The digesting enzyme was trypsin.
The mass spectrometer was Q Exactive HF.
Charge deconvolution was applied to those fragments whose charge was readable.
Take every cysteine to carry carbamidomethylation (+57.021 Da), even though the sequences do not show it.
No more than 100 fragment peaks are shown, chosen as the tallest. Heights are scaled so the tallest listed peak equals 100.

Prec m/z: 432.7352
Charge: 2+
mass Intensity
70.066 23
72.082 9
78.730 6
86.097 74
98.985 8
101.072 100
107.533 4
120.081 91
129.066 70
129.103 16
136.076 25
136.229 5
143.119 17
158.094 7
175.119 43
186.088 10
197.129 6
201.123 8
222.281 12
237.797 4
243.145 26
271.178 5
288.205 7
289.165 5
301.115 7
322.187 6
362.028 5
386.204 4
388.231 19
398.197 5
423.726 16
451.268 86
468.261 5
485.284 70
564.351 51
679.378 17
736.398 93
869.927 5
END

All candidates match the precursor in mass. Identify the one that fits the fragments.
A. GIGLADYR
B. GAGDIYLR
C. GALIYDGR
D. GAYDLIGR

GAGDIYLR, choice B. b and y ions matched to peaks: 1 for A, 9 for B, 3 for C and 3 for D.

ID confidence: highly likely
Peak annotations: imm. L/I at 86.097; a(2) at 101.072; b(2) at 129.066; imm. Y at 136.076; a(3) at 158.094; y(1) at 175.119; b(3) at 186.088; y(2)-NH3 at 271.178; y(2) at 288.205; b(4) at 301.115; p-H2O++ at 423.726; y(3) at 451.268; y(4) at 564.351; y(5) at 679.378; y(6) at 736.398